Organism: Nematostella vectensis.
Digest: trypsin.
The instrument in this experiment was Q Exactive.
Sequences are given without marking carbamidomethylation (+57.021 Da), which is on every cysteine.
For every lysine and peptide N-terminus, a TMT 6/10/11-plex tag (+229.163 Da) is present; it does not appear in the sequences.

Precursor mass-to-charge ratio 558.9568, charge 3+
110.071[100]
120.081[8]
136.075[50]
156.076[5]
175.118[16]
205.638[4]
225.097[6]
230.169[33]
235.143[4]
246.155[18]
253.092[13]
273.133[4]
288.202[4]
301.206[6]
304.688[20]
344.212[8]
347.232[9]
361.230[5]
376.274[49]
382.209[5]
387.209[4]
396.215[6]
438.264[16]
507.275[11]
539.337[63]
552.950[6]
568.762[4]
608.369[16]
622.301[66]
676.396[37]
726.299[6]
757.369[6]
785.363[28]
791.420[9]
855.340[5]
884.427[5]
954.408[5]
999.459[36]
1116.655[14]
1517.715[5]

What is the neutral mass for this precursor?
1673.849 Da, i.e. (m/z − 1.00728) × 3.

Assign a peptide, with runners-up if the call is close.
1. NYDYVDHYK | firm, 99%

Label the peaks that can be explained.
376.274 y(1) | 539.337 y(2) | 676.396 y(3) | 791.420 y(4) | 396.215 y(4)^2+ | 344.212 b(1) | 507.275 b(2) | 622.301 b(3) | 785.363 b(4) | 884.427 b(5) | 999.459 b(6) | 568.762 b(7)^2+ | 387.209 y(4)-H2O^2+ | 757.369 a(4) | 552.950 prec-H2O^3+ | 225.097 internal DH-CO | 253.092 internal DH | 110.071 H immonium | 136.075 Y immonium | 230.169 tag ion